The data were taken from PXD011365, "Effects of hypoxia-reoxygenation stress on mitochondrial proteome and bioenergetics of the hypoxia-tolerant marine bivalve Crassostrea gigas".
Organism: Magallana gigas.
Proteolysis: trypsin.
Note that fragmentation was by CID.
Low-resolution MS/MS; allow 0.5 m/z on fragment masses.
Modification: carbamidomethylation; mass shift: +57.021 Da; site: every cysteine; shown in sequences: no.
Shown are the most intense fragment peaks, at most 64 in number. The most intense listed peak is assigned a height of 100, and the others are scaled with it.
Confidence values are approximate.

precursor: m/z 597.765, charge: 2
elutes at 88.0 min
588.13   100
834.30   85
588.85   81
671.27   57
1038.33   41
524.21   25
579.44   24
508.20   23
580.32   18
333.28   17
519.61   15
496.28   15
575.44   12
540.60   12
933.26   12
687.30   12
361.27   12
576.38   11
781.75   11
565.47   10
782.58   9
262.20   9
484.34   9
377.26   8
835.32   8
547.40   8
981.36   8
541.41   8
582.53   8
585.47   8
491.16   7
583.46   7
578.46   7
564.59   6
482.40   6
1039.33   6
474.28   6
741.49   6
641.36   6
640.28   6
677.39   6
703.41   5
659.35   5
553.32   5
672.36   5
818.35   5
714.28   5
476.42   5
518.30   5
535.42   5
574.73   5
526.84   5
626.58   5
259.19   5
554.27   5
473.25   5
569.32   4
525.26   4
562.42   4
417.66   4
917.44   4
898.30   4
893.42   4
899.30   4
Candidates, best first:
#1 GVGFYYMDSR 99%
Chemical formula: C54H75N13O16S; Explained intensity: 54%; Bond coverage: 8 of 9; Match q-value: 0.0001; Precursor neutral mass: 1193.515 Da; Order not shown by the fragments: S9-R10
Labelled peaks: y2 at 262.20, a4 at 333.28, b4 at 361.27, y3 at 377.26, y6^2 at 417.66, a5 at 496.28, y4 at 508.20, y8^2 at 519.61, b5 at 524.21, b5 M+1 at 525.26, y9^2 at 569.32, precursor-H2O^2 at 588.85, a6 at 659.35, y5 at 671.27, y5 M+1 at 672.36, b6 at 687.30, b7 at 818.35, y6 at 834.30, y6 M+1 at 835.32, b8 at 933.26, y7 at 981.36, y8 at 1038.33, y8 M+1 at 1039.33